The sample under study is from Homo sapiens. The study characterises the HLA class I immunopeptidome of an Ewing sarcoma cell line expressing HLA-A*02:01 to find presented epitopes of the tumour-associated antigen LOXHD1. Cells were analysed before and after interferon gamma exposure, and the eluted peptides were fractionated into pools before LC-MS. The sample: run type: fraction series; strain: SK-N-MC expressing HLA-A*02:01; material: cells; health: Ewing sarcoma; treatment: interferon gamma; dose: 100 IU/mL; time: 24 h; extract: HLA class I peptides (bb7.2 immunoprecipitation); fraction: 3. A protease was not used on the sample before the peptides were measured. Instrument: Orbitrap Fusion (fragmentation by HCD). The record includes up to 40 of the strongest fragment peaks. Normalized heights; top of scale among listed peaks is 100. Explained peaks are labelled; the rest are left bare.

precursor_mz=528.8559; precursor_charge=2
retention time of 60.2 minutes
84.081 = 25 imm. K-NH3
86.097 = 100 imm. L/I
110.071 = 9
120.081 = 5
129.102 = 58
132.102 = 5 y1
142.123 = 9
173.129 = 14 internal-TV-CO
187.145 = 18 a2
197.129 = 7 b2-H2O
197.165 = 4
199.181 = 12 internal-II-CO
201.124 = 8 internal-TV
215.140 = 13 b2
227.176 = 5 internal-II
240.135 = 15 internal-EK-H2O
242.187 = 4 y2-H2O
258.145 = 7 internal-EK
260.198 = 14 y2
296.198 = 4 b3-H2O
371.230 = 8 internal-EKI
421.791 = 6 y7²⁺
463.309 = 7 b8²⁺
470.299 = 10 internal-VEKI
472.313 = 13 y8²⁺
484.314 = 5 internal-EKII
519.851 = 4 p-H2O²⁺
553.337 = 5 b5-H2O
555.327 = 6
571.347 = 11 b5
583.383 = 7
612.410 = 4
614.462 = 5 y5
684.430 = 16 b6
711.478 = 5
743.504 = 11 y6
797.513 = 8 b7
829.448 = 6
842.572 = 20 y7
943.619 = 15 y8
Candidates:
- ITVEKIIKI - 99%
Elemental formula: C50H93N11O13
Calculated mass: 1055.6954 Da
Precursor mass error: +1.7 ppm
Share of listed intensity explained: 78%
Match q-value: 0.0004
From protein: Plectin (PLEC, Q15149)
Taxon: Homo sapiens